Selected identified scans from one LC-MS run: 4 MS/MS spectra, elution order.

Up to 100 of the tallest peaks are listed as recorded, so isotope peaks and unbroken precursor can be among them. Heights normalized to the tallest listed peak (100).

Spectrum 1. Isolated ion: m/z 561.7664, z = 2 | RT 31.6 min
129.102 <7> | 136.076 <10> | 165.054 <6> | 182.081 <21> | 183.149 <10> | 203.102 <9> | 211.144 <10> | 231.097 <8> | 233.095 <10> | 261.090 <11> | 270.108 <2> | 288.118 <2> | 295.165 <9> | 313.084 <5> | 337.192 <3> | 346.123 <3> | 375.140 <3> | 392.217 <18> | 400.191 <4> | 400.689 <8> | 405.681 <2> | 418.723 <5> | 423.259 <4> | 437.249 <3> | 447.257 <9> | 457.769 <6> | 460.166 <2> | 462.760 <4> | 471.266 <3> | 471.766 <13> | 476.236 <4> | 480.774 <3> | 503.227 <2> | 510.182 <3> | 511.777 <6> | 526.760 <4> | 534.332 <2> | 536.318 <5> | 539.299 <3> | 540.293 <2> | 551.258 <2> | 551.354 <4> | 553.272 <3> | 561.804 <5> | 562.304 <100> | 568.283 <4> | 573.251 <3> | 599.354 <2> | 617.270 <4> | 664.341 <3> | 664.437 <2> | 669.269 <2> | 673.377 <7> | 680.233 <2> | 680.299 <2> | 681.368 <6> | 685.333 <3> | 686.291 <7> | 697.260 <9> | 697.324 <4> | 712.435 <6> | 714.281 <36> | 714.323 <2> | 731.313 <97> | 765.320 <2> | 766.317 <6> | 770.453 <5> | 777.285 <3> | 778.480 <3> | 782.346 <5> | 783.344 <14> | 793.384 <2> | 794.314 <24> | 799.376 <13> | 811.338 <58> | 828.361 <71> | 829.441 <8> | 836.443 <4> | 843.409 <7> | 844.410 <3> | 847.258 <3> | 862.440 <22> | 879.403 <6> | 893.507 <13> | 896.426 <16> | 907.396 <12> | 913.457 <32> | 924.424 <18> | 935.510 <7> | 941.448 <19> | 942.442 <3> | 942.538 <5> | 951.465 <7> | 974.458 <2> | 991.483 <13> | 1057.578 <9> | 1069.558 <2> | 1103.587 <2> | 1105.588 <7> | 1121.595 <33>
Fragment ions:
731.313,b6
828.361,b7
811.338,b7-NH3
714.281,b6-NH3
913.457,a8
862.440,y7
182.081,y1
941.448,b8
392.217,y3
924.424,b8-NH3
991.483,y8
261.090,b2
136.076,Y immonium
233.095,a2
183.149,int PL-CO
211.144,int PL
295.165,y2
617.270,b5
503.227,b4
405.681,b7-H2O++
974.458,y8-NH3
Top candidate: MEKNNNPLY
Posterior probability: 0.99
Probably mixed in: ATDYHVRVY (2+), giving b3 288.118, y3 437.249, y4 536.318, y5 673.377, y6 836.443, b7 843.409, y7 951.465

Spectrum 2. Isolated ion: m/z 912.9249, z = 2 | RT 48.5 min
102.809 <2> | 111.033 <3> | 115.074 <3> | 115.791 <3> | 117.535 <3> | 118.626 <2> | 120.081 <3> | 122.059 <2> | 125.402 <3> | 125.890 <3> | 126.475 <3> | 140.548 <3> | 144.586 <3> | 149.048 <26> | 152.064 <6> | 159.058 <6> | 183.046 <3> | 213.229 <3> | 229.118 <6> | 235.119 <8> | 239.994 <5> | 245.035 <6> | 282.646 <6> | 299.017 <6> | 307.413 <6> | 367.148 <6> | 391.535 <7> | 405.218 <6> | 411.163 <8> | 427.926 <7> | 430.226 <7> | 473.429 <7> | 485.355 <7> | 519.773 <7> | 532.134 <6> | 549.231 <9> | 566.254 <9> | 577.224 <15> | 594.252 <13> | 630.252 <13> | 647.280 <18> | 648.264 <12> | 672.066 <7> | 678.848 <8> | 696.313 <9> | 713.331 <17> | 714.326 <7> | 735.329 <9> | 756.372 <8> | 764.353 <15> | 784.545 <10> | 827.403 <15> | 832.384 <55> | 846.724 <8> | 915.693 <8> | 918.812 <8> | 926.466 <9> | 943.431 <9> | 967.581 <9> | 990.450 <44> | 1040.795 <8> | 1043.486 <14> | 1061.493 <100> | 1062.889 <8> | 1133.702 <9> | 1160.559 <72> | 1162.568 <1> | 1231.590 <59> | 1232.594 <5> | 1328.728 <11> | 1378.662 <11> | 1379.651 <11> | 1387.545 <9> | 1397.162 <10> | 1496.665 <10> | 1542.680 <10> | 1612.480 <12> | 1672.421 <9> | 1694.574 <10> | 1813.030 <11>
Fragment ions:
1061.493,y10
1160.559,y11
1231.590,y12
832.384,y7
990.450,y9
647.280,b7-H2O
577.224,b6-NH3
764.353,b8
1043.486,y10-H2O
594.252,b6
648.264,b7-NH3
1378.662,y13
566.254,a6
735.329,y6
235.119,int PH
229.118,int ID
1232.594,y12 isotope
120.081,F immonium
Top candidate: TGSSNFAVAGTPHSYIDT
Posterior probability: 0.90

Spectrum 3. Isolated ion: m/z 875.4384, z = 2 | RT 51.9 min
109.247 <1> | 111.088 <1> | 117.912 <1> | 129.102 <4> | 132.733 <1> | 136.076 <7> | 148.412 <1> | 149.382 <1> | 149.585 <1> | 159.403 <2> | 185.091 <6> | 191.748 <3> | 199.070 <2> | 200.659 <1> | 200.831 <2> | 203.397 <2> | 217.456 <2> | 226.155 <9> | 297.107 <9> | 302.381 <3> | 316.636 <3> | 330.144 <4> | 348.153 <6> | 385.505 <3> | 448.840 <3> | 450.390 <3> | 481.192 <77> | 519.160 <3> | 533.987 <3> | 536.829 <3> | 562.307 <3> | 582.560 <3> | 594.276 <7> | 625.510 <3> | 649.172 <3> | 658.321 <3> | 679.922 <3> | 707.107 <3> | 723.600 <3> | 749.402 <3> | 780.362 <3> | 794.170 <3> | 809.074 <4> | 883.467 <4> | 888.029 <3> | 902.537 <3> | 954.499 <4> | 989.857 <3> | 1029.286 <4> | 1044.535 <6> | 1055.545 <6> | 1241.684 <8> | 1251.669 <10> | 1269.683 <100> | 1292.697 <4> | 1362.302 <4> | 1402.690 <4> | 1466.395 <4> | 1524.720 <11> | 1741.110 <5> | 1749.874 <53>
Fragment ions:
1269.683,b12
481.192,y4
1749.874,precursor
1524.720,y14
1251.669,b12-H2O
297.107,y2
226.155,b2
1241.684,a12
594.276,y5
136.076,Y immonium
185.091,int PS
348.153,int PSY
1055.545,b10
330.144,int PSY-H2O
954.499,b9
883.467,b8
658.321,int PPSYNV
Top candidate: PKPPSYNVATTLPSYD
Posterior probability: 0.90

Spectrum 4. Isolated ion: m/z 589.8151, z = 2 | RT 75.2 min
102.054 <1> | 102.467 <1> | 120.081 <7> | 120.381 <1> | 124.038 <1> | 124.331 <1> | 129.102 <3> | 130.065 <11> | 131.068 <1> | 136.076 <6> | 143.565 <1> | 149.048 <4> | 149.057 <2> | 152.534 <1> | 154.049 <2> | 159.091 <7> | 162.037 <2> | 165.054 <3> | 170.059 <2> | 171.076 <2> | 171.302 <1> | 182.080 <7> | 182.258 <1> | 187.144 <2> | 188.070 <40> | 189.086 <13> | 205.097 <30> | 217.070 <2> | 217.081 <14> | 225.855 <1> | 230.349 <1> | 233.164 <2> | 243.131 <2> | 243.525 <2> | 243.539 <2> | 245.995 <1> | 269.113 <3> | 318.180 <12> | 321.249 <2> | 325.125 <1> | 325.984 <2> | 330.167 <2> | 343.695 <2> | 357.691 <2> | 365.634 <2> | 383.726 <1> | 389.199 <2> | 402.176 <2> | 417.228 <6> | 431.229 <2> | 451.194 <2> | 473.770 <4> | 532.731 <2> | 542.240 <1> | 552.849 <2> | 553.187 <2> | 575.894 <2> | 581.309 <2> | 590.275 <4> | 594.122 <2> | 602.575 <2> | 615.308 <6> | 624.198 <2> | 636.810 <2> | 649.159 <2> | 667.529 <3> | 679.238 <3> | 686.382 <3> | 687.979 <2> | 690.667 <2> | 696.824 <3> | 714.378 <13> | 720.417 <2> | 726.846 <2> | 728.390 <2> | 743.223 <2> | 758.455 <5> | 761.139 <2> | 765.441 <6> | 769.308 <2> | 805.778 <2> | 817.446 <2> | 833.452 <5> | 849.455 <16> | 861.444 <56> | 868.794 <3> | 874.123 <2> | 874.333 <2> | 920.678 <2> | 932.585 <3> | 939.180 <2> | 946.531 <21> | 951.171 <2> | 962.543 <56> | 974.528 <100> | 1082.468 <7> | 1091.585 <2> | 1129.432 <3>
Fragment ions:
974.528,b8
962.543,y7
861.444,b7
205.097,y1
946.531,a8
849.455,y6
217.081,b2
189.086,a2
714.378,b6
318.180,y2
159.091,W immonium
120.081,F immonium
615.308,b5
833.452,a7
686.382,a6
1091.585,y8
720.417,y5
357.691,b6++
431.229,b7++
330.167,b3
243.131,int EL
102.054,E immonium
Top candidate: SELERVFLW
Posterior probability: 0.99

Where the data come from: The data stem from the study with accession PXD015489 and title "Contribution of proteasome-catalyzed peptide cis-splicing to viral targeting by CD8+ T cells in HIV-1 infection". Organism(s): Homo sapiens. Conditions of this sample: strain: C8166; material: T cell line cells; treatment: HIV-1 IIIB infection; extract: HLA class I-bound peptides (W6/32 immunoprecipitation). Sample preparation did not include digestion with a protease. These spectra were measured on Orbitrap Fusion Lumos.